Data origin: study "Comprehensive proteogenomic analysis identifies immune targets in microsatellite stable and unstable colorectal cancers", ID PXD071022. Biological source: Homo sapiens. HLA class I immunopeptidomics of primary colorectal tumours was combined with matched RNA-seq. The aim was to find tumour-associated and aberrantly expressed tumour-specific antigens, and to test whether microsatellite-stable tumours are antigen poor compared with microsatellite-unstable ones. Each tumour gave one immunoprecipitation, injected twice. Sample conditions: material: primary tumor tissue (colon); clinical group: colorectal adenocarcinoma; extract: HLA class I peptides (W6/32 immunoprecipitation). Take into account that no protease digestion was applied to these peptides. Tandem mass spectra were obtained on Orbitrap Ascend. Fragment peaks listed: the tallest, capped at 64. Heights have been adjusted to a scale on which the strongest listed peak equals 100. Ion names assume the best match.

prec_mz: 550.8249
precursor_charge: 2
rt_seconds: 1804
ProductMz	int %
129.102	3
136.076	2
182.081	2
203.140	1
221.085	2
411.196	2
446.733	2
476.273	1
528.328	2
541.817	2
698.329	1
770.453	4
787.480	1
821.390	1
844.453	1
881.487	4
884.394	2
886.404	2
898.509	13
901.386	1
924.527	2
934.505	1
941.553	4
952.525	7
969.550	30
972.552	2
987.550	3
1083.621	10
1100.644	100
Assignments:
ion	m/z
y2 +AI	203.14
y7	844.45
y8 +K	972.55
b4	528.33
b6 +LE	770.45
b7 +Q	898.51
b8 +A	969.55
b7-17	881.49
b8-17	952.53
b8-18(2+)	476.27
a8	941.55
p-18(2+)	541.82
p	1100.64
Match: KKRDLEQAI
Assignment confidence: 0.99
PTMs: none | Calculated monoisotopic mass: 1099.6350 Da | Matched intensity: 82% | Neutral mass: 1099.635 Da